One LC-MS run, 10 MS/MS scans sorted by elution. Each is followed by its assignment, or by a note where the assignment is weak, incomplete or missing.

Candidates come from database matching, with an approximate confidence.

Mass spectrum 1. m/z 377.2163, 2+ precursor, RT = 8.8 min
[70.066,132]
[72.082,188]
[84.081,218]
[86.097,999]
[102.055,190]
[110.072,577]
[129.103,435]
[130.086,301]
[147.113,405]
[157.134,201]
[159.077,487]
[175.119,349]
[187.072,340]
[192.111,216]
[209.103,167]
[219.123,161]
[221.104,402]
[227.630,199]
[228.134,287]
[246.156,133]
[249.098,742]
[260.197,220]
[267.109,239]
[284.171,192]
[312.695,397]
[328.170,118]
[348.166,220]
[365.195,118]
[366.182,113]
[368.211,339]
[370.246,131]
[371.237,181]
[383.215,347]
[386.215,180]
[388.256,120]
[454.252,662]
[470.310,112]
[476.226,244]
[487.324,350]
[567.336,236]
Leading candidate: DAPVVPR
Match confidence: toss-up, 50%
Competing matches: -
Marked peaks: 70.066 [P immonium], 72.082 [V immonium], 159.077 [a2], 175.119 [y1], 187.072 [b2], 368.211 [p-H2O++], 371.237 [y3], 470.310 [y4]

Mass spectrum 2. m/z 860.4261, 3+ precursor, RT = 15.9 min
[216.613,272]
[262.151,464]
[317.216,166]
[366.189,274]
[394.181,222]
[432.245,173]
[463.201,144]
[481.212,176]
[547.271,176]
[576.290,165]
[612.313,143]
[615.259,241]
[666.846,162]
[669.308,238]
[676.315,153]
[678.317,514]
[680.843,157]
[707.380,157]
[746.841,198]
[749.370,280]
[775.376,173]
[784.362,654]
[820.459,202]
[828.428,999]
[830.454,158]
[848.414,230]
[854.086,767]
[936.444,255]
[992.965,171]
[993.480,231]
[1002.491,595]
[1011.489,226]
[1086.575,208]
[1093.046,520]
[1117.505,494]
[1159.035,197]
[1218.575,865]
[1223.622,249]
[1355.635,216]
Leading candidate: unknown
Part of the spectrum fits: AGGAHSIILHEHHTDSSPGAAGTAGAR (3+, m/z 860.09): 394.181 [b5], 481.212 [b6], 707.380 [b8], 828.428 [y10], 1002.491 [y12], 1086.575 [b11], 1218.575 [y14], 1223.622 [b12], 1355.635 [y15]

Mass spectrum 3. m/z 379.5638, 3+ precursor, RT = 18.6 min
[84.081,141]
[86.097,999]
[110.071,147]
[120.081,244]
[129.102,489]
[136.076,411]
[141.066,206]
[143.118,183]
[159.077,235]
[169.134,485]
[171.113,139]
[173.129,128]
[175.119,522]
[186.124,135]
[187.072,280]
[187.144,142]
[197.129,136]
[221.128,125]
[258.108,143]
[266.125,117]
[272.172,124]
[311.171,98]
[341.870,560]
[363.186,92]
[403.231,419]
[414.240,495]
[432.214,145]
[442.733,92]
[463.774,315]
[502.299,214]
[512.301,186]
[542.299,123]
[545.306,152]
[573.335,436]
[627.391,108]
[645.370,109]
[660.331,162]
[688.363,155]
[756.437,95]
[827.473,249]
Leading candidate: unknown

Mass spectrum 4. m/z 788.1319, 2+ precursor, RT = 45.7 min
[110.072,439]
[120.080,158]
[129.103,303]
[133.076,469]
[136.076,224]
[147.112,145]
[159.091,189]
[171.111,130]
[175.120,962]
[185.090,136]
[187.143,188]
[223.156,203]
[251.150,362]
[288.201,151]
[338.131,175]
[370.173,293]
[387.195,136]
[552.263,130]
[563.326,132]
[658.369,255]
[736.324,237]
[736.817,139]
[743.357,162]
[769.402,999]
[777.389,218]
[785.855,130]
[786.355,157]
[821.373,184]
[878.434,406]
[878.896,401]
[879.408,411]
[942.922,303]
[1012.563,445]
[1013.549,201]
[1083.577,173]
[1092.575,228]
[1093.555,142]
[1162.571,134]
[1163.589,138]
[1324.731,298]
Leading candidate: not identified

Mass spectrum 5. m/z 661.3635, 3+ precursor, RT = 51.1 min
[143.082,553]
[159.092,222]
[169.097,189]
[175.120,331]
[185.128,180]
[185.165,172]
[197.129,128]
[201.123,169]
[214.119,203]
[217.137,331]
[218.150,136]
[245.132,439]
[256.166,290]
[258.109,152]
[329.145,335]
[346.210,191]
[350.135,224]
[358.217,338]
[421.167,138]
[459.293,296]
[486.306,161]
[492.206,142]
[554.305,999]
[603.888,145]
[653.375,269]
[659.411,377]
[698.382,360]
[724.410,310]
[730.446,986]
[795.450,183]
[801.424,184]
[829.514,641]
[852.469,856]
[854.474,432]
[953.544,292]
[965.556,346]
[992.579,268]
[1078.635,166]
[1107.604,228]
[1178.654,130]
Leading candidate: no confident match
Part of the spectrum fits: AAADYVATVLQAK (2+, m/z 660.86): 143.082 [b2], 214.119 [b3], 218.150 [y2], 329.145 [b4], 346.210 [y3], 459.293 [y4], 492.206 [b5], 659.411 [y6], 730.446 [y7], 829.514 [y8], 992.579 [y9], 1107.604 [y10]

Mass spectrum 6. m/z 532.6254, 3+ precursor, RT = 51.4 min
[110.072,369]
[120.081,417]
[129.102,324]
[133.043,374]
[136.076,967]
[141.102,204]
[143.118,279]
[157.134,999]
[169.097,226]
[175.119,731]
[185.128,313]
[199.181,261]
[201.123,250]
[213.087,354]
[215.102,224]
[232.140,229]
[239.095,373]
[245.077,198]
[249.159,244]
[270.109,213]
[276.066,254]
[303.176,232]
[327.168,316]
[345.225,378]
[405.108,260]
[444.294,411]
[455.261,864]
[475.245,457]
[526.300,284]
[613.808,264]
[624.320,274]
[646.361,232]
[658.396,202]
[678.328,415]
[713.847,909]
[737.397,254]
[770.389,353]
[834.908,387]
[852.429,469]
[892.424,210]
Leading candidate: SGVTVAIEDVVAPPNK
Match confidence: toss-up, 60%
Competing matches: -
Marked peaks: 129.102 [y1-H2O], 327.168 [b4-H2O], 455.261 [y4], 526.300 [y5]

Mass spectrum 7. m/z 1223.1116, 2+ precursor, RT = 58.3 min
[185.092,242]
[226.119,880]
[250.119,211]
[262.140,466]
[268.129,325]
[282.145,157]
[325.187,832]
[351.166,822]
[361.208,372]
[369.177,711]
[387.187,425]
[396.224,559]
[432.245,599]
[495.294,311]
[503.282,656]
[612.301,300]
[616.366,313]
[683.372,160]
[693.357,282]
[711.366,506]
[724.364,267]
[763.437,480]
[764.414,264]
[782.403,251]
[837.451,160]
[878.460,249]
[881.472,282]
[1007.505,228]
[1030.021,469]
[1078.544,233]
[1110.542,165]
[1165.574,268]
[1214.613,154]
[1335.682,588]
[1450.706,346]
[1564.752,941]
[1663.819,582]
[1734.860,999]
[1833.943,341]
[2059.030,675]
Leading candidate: not identified

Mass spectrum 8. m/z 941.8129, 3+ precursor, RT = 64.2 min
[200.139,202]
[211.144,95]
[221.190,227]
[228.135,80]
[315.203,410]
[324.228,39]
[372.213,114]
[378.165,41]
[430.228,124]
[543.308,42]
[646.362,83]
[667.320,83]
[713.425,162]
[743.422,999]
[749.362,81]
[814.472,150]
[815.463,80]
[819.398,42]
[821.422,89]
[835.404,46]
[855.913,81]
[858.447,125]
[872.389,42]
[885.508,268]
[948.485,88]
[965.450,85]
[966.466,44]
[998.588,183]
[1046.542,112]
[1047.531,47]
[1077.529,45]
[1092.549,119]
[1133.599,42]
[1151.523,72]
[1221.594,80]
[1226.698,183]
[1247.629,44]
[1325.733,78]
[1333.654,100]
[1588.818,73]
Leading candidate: no peptide assigned

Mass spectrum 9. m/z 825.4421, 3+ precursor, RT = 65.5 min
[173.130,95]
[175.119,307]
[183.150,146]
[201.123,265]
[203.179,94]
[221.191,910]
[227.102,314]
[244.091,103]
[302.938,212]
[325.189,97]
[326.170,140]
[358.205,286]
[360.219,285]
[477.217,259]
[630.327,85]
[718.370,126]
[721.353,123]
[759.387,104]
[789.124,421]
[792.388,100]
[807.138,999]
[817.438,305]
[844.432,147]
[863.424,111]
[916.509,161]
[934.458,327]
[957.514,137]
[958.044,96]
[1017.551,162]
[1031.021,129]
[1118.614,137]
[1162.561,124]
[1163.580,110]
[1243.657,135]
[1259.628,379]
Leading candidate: RMVESLQISAQLTTVVEVDVTR
Match confidence: very likely, 90%
Competing matches: -
Molecular formula: C105H184N30O36S
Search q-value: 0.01
Marked peaks: 175.119 [y1], 358.205 [y3-NH3], 718.370 [y6], 817.438 [y7], 844.432 [b7], 916.509 [y8], 957.514 [b8], 1017.551 [y9], 1118.614 [y10], 1243.657 [b11]

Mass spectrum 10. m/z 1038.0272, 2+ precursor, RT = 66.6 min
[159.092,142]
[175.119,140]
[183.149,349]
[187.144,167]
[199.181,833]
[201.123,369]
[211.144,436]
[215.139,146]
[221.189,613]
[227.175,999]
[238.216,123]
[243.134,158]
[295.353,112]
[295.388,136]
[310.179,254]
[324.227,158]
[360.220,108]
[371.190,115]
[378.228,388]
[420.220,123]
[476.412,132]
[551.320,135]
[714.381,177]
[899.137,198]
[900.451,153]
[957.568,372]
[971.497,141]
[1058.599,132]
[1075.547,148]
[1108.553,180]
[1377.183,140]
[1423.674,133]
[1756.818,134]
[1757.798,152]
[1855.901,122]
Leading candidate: not identified

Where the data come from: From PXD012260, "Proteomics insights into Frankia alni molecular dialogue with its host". Organism(s): Frankia alni ACN14a. Sample conditions: strain: ACN14a. The proteins had been digested by trypsin. The instrument used was Q Exactive.